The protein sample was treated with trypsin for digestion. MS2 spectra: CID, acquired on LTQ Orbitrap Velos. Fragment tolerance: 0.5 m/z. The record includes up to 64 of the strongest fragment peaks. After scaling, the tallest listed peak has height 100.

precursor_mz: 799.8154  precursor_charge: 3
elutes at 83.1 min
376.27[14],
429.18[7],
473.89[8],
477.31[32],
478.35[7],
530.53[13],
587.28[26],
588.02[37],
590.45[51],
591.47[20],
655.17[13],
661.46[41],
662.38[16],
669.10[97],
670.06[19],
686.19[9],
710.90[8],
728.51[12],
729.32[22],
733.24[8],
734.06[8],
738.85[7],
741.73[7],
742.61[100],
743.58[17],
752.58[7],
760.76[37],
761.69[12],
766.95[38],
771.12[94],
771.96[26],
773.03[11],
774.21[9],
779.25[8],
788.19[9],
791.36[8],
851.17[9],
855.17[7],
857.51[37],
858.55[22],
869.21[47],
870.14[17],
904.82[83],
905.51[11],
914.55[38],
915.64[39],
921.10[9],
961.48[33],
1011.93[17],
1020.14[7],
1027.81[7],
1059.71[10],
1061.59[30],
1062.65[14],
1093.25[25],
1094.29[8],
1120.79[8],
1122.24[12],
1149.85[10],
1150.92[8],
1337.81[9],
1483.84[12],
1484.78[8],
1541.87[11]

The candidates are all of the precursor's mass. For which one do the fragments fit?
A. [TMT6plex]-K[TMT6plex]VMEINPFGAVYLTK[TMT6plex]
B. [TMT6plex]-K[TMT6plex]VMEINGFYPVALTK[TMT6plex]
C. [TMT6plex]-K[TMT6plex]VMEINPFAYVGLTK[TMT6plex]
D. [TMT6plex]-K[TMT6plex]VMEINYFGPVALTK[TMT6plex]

The answer is D. Per candidate, the matched b and y ions number 15 for A, 21 for B, 14 for C and 25 for D.

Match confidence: 0.99
Annotation:
376.27: y1
429.18: y6(2+)
473.89: b4(2+)
477.31: y2
478.35: y2 M+1
530.53: b5(2+)
587.28: b6(2+) or b1
590.45: y3
591.47: y3 M+1
661.46: y4
662.38: y4 M+1
669.10: b7(2+)
742.61: b8(2+)
771.12: b9(2+)
791.36: y12(2+)
857.51: y6
858.55: y6 M+1
869.21: b11(2+)
904.82: b12(2+)
914.55: y7
961.48: b13(2+)
1011.93: b14(2+)
1059.71: b5
1061.59: y8
1062.65: y8 M+1
1483.84: b8
1484.78: b8 M+1